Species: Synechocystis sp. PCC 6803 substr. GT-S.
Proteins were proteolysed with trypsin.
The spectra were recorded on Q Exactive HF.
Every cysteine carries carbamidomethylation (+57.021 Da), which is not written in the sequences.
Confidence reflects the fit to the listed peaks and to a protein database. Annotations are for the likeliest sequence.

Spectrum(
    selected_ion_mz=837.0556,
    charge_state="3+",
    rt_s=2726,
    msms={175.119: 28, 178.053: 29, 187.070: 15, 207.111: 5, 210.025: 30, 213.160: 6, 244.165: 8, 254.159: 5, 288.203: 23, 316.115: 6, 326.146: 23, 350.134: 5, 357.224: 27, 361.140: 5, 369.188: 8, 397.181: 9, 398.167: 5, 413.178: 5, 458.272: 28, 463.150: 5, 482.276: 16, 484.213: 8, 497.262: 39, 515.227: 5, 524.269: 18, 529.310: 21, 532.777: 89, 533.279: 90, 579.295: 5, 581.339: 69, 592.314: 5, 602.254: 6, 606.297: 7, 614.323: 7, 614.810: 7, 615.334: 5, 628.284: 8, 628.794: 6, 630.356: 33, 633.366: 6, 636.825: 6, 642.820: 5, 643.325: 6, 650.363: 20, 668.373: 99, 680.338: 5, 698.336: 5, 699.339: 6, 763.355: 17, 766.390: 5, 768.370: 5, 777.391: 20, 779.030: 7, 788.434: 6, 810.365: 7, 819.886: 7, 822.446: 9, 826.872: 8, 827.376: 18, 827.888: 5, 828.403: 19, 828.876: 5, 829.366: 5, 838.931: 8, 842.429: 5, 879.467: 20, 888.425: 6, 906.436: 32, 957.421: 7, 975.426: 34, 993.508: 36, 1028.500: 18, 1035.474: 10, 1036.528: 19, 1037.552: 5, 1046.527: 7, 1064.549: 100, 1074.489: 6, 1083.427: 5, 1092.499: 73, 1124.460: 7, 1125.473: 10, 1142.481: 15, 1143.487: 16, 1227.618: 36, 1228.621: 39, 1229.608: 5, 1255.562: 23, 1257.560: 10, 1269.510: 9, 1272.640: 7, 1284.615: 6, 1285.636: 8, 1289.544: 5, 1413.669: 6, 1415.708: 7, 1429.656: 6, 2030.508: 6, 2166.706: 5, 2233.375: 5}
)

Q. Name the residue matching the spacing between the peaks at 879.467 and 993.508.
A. For a gap of 114.041, the match is asparagine (N), with residue mass 114.043.

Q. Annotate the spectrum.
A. {"484.213": "y8++", "254.159": "b2+ +RP", "369.188": "b3+ +D", "482.276": "b4+ +I", "581.339": "b5+ +V", "668.373": "b6+ +S", "822.446": "b8+ +PG", "879.467": "b9+ +G", "993.508": "b10+ +N", "497.262": "b10++", "1064.549": "b11+ +A", "532.777": "b11++", "1227.618": "b12+ +Y", "1284.615": "b13+ +G", "642.820": "b13++", "1413.669": "b14+ +E", "650.363": "b6-H2O+", "1046.527": "b11-H2O+", "524.269": "b11-NH3++", "698.336": "b14-H2O++", "763.355": "b15-NH3++", "828.876": "b16-NH3++", "316.115": "internal GEE", "326.146": "internal PGGN", "350.134": "internal YGE", "397.181": "internal PGGNA", "533.279": "b11++ M+1", "643.325": "b13++ M+1", "1228.621": "b12+ M+1"}

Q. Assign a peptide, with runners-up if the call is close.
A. RPDIVSPGGNAYGEEMTATCLRD
Reliability: 99%
Alternative assignments: -

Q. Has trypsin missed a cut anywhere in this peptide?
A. 1 in total, after R22.

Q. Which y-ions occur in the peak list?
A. y8.